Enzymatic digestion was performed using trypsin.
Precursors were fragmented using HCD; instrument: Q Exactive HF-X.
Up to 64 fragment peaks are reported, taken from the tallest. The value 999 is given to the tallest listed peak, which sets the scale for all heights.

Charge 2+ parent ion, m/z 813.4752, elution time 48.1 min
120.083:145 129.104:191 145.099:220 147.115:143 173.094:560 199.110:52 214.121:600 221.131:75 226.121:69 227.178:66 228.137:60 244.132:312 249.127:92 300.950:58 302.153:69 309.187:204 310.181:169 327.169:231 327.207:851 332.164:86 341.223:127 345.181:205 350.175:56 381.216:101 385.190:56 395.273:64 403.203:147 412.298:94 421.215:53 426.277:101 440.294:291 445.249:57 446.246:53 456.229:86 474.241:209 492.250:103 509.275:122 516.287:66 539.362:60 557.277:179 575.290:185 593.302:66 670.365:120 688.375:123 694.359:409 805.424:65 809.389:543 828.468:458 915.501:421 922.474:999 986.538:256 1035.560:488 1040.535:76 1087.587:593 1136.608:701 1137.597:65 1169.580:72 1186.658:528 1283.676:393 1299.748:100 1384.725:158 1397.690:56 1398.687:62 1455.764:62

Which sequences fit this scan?
VNLIVTASPSANAAGIK [0.99]

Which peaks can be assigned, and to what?
147.12,y1
828.47,y9
915.50,y10
986.54,y11
1087.59,y12
1186.66,y13
1299.75,y14
214.12,b2
327.21,b3
440.29,b4
539.36,b5
129.10,y1-H2O
310.18,b3-NH3
412.30,a4
341.22,internal-NLI

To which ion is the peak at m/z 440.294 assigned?
The identity of the m/z 440.294 peak is b4: the first 4 residues (VNLI), charge 1+.

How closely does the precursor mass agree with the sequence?
The computed m/z is 813.4647; the error is therefore +12.9 ppm.

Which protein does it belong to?
Alanine--tRNA ligase (alaS, A0AB35G0M1, Leuconostoc gelidum), residues 830 to 846; the same sequence is also encoded elsewhere (other genes: 1).